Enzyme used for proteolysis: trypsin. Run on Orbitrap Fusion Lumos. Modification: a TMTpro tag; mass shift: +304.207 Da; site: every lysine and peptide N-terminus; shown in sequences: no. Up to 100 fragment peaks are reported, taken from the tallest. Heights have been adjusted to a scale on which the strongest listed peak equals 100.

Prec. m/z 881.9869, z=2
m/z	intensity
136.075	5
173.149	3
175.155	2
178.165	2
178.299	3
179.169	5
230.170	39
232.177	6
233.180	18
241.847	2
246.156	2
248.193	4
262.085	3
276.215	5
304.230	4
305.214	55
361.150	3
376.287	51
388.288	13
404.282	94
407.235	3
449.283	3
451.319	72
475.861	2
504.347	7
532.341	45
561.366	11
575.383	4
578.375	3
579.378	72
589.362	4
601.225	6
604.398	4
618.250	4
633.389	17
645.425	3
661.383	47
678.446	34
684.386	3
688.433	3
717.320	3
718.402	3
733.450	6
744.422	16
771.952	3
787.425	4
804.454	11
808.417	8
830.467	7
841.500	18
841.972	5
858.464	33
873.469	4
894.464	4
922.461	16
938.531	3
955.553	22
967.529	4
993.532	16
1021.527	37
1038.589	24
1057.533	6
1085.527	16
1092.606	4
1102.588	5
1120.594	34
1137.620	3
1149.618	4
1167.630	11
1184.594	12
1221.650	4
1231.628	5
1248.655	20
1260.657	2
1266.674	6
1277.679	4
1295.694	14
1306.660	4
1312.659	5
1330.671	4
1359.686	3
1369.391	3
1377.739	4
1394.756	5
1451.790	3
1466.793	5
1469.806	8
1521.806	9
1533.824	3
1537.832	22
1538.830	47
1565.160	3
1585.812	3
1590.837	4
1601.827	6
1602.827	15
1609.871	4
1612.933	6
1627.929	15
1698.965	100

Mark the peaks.
136.08 -> imm Y, 262.09 -> internal M(ox)N, 305.21 -> whole tag, 376.29 -> a1, 404.28 -> b1, 451.32 -> y1, 504.35 -> a2, 532.34 -> b2, 561.37 -> y2-18, 579.38 -> y2, 633.39 -> a3, 661.38 -> b3, 678.45 -> y3, 744.42 -> b4-64, 808.42 -> b4, 858.46 -> b5-64, 873.47 -> prec-17(2+), 894.46 -> a5, 922.46 -> b5, 938.53 -> y5-17, 955.55 -> y5, 1021.53 -> b6-64, 1038.59 -> y6-64, 1057.53 -> a6, 1085.53 -> b6, 1102.59 -> y6, 1120.59 -> b7-64, 1167.63 -> y7-64, 1184.59 -> b7, 1231.63 -> y7, 1248.66 -> b8-64, 1295.69 -> y8-64, 1312.66 -> b8, 1359.69 -> y8

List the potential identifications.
{"VQEM(ox)NYVQK": "99%"}